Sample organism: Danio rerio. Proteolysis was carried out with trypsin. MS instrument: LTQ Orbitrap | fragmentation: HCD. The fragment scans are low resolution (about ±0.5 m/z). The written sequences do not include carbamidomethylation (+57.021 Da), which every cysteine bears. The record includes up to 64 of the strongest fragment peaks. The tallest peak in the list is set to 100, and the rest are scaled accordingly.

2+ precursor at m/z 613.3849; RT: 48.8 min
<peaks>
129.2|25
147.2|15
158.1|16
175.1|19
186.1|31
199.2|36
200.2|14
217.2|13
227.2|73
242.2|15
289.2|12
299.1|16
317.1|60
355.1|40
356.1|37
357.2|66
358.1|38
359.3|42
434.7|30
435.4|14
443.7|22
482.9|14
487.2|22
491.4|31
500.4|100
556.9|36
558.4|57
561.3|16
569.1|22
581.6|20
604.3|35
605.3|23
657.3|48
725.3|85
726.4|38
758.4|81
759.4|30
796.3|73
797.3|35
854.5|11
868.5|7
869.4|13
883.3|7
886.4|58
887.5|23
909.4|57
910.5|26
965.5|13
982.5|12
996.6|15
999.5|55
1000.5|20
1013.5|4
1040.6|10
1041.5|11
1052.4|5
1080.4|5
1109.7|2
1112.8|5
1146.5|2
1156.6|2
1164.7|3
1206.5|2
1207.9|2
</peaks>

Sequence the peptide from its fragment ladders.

The neutral mass calculated from the precursor m/z 613.3849 and charge 2+ is 1224.755 Da.

y series from the C-terminal end, starting value H2O + H+ (19.018):
y1 175.1: +156.1 = R
y3 359.3: +184.2 = possibly A + L/I, or P + S (order not shown)
y4 487.2: +127.9 = K/Q
y5 558.4: +71.2 = A
y6 657.3: +98.9 = V
y7 758.4: +101.1 = T
y8 886.4: +128.0 = K/Q
y9 999.5: +113.1 = L/I
y10 1112.8: +113.3 = L/I
From the final y ion to the full peptide (MH+): 113.0 = L/I

Putting the steps together: LLL(K/Q)TVA(K/Q)[184.2 Da]R. This is not a full sequence. L is written for L/I.

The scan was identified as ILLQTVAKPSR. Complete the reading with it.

PS accounts for the 184.2 gap (calc. 184.085).
The peptide's calculated mass is 1224.755 Da.

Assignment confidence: very strong, 99%
Fragment annotation:
175.1: y1
359.3: y3
487.2: y4
558.4: y5
657.3: y6
758.4: y7
886.4: y8
443.7: y8++
999.5: y9
500.4: y9++
1112.8: y10
556.9: y10++
227.2: b2
482.9: b9++
158.1: y1-NH3
868.5: y8-H2O
869.4: y8-NH3
982.5: y9-NH3
199.2: a2
434.7: y8-H2O++ or b8++
604.3: prec-H2O++
759.4: y7 M+1
887.5: y8 M+1
1000.5: y9 M+1